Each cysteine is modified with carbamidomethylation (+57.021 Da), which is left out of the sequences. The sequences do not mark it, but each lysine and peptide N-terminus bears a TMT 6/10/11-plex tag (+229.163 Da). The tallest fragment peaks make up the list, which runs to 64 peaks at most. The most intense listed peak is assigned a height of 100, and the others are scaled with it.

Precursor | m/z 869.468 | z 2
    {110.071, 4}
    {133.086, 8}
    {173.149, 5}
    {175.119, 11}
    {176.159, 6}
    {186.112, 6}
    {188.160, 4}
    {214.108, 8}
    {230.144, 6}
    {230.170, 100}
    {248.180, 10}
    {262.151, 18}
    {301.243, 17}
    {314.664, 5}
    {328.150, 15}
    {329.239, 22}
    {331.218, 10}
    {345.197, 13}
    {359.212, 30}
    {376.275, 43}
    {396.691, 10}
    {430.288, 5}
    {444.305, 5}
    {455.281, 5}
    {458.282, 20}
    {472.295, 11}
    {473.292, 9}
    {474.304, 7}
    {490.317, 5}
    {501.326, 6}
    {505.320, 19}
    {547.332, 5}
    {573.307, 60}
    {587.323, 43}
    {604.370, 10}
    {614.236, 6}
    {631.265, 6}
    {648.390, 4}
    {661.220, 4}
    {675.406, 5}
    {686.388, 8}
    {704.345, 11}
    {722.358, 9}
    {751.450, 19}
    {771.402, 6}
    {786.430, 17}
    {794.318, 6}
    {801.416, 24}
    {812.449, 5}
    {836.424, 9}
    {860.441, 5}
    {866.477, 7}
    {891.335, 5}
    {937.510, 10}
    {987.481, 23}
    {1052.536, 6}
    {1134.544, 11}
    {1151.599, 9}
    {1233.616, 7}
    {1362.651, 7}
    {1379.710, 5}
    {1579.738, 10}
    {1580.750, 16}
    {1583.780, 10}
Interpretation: ELDVDADFVEK [very strong]
Modified residues: only the fixed ones
Formula: C72[13C]8H126N14[15N]2O26
Monoisotopic mass: 1736.9238 Da
Bonds covered: 10 of 10
Protein: Nuclear receptor-binding factor 2 (Nrbf2, Q8VCQ3)
Residues: 214-224
Organism: Mus musculus
Precursor neutral mass: 1736.921 Da
Residues the ladder does not order: none
Peak labels: intact tag (230.17); a1 (331.22); b1 (359.21); y1 (376.28); a2 (444.31); b2 (472.30); y2 (505.32); b3 (587.32); b4 (686.39); y4 (751.45); b5 (801.42); y5 (866.48); y6 (937.51); b7 (987.48); y7 (1052.54); b8 (1134.54); y8 (1151.60); b9 (1233.62); b10 (1362.65); y10 (1379.71)

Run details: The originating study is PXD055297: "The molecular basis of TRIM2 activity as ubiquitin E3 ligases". Species listed for the study: Homo sapiens and Mus musculus. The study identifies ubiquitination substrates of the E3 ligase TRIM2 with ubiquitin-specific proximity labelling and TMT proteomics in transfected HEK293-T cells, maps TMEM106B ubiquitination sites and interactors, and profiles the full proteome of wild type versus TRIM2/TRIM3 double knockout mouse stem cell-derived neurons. Conditions of this sample: method: TMT isobaric labelling, high pH reversed-phase fractionation, nanoLC-MS/MS DDA; fraction: fraction 7. Enzyme used for proteolysis: trypsin. The fragments were produced by HCD.